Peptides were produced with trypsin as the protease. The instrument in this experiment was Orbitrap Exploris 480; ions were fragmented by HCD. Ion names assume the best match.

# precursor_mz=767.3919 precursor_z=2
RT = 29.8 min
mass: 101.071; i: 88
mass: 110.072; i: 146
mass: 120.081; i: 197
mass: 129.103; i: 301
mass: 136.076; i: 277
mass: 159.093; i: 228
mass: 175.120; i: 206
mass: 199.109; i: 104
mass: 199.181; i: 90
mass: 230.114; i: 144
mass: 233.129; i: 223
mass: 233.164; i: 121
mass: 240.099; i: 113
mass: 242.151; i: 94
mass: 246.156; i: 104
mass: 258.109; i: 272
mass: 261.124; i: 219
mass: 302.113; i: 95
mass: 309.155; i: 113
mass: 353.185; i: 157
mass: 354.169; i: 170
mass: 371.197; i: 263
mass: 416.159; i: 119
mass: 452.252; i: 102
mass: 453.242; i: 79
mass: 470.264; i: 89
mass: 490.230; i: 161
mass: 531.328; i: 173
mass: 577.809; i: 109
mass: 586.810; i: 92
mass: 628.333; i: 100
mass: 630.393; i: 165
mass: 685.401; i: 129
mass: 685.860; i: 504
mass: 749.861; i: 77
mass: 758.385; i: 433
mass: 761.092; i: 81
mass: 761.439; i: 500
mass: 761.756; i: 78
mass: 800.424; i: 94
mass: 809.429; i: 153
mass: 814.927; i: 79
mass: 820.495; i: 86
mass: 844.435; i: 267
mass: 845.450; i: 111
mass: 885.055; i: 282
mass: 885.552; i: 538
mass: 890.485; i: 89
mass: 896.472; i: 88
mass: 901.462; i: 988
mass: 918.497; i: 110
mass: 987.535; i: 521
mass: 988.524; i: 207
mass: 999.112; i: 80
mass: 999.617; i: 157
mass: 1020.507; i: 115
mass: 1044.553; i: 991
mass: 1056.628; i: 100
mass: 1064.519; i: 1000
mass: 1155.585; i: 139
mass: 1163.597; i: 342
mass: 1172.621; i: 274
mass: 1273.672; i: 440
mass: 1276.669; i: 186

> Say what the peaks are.
mz,ion
101.07,a1
136.08,Imm-Y
175.12,y1
230.11,a2
240.10,b2-H2O
246.16,y2
258.11,b2
353.19,b3-H2O
354.17,b3-NH3
371.20,b3
452.25,b4-H2O
453.24,b4-NH3
470.26,b4
758.39,p-H2O++
844.44,y7
901.46,y8
1064.52,y9
1163.60,y10
1276.67,y11

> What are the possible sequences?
{"QELVYGPMQIEAR": 0.99}